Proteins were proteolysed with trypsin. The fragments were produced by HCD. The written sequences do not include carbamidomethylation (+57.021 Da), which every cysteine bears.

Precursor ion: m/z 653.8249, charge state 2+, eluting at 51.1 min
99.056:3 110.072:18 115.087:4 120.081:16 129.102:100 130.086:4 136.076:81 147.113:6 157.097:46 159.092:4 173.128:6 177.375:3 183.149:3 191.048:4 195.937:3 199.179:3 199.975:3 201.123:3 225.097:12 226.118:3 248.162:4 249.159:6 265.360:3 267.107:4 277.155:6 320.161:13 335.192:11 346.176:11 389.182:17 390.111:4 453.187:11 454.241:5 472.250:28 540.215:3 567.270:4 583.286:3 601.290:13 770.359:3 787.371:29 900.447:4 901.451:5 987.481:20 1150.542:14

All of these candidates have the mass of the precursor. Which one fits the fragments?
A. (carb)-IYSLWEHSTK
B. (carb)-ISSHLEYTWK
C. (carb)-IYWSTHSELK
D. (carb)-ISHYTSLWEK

Result: A, (carb)-IYSLWEHSTK. Ion types: b and y; matched: 11 for A, 3 for B, 5 for C and 3 for D.

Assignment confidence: confident
Assignments: 129.102 a_1, 136.076 immonium Y, 157.097 b_1, 787.371 y_6, 472.250 y_4, 987.481 y_8, 110.072 immonium H, 389.182 b_3-H2O, 1150.542 y_9, 320.161 b_2, 601.290 y_5, 225.097 internal HS, 335.192 y_3, 453.187 internal WEH, 147.113 y_1, 173.128 internal SL-CO, 454.241 y_4-H2O, 900.447 y_7, 130.086 y_1-NH3, 159.092 immonium W, 248.162 y_2, 567.270 y_9-NH3++, 267.107 internal EH, 583.286 y_5-H2O, 201.123 internal SL, 770.359 y_6-NH3, 540.215 internal WEHS